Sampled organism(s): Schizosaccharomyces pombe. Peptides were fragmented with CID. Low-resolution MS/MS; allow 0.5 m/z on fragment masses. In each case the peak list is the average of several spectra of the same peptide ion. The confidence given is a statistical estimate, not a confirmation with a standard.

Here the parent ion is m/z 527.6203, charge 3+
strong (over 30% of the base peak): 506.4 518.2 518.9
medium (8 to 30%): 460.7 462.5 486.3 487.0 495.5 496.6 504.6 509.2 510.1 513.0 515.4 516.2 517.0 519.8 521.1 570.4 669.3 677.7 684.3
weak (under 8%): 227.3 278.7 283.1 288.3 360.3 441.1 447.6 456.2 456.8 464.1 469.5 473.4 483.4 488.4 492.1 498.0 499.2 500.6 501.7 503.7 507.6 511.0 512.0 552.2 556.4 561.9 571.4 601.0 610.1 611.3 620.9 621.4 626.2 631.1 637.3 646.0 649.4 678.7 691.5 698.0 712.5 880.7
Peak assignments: 227.3 [b(2)], 360.3 [y(3)], 506.4 [y(9)++], 556.4 [y(5)], 570.4 [b(5)], 571.4 [b(5) iso1], 621.4 [y(11)++], 649.4 [b(6)-H2O], 677.7 [y(12)++]
First choice: ILLTEPPM[Oxidation]NPVANR
Match confidence: probable
Not ruled out: none found
Modifications: oxidation on M8
Molecular formula: C69H117N19O21S
Calculated monoisotopic mass: 1579.8392 Da
Share of listed intensity explained: 25%
Bonds covered: 5 of 13
From protein: Actin-related protein 2 (arp2, Q9UUJ1)
Residues the ladder does not order: T4-E5, P6-N9, P10-V11, A12-R14